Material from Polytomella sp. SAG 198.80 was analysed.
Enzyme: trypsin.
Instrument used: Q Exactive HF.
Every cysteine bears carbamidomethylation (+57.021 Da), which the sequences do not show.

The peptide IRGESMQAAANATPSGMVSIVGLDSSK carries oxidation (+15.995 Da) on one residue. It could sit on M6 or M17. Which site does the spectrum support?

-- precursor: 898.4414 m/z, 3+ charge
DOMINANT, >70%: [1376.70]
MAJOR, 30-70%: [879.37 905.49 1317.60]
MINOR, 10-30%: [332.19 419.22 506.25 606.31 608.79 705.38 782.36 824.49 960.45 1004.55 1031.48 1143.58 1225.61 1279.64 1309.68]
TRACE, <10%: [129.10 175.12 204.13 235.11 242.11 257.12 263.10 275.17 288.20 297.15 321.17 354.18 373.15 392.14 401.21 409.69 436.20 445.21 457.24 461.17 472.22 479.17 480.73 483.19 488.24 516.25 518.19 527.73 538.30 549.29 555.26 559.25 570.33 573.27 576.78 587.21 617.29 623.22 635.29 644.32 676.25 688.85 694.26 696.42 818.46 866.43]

Take b12(2+) at 608.79, b13 at 1317.60 and y14 at 1376.70: this evidence fits M6 and not M17. The site is M6: IRGESM[Oxidation]QAAANATPSGMVSIVGLDSSK.

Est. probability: 99%
Marked peaks: 129.10 is y1-H2O | 242.11 is int PSG | 257.12 is int AAN | 321.17 is y3 | 373.15 is int PSGM | 409.69 is b7(2+) | 436.20 is y4 | 445.21 is b8(2+) | 472.22 is b9-NH3(2+) | 480.73 is b9(2+) | 516.25 is b10(2+) | 549.29 is y5 | 559.25 is int PSGMVS | 573.27 is b11(2+) | 606.31 is y6 | 608.79 is b12(2+) | 688.85 is y14(2+) | 705.38 is y7 | 818.46 is y8 | 905.49 is y9 | 960.45 is b9 | 1004.55 is y10 | 1031.48 is b10 | 1279.64 is y13 | 1317.60 is b13 | 1376.70 is y14